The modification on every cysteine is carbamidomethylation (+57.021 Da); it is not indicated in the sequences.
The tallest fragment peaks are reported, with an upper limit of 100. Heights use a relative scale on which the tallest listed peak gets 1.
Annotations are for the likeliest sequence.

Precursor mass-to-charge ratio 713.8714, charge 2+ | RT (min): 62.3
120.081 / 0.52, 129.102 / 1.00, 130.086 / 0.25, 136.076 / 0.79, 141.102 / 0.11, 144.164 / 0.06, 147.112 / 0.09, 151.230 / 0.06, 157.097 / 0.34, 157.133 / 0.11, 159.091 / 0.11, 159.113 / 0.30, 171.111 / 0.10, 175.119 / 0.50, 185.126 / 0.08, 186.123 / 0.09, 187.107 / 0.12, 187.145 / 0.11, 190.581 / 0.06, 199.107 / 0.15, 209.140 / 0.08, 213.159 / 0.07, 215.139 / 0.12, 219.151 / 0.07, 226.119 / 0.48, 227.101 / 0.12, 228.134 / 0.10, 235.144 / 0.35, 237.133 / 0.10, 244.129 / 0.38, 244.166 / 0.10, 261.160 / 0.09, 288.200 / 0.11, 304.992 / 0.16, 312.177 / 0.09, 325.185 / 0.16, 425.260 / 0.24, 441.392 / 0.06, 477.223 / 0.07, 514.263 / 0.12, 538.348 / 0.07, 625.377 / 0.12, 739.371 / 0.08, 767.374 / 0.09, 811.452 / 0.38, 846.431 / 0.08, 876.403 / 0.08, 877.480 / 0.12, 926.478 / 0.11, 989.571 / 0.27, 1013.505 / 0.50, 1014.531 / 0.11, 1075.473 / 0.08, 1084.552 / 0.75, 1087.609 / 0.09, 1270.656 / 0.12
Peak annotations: 129.10 = a2, 157.10 = b2, 159.09 = W immonium, 159.11 = int. VS-CO, 171.11 = int. VA, 175.12 = y1, 187.11 = int. VS, 226.12 = b3-H2O, 244.13 = b3, 288.20 = y2, 325.19 = b4-H2O, 425.26 = y3, 538.35 = y4, 625.38 = y5, 811.45 = y6, 926.48 = y7, 1013.51 = y8, 1084.55 = y9, 1270.66 = y11
Matches:
- GVSVASDWSIHLR	99%
Mods: none
Precursor error: -5.8 ppm
Matched intensity: 53%
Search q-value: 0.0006
Protein match: Neutral alpha-glucosidase AB (Ganab, Q8BHN3)
Location: 932-944
Termini: one end was not made by the enzyme
Residues the ladder does not order: G1-V2

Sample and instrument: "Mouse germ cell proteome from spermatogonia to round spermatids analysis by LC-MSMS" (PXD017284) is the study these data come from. The sample comes from Mus musculus. Sample details: material: male germ cells; fraction: fraction 4. Digestion enzyme: trypsin. Spectra from Q Exactive HF, fragmentation method HCD.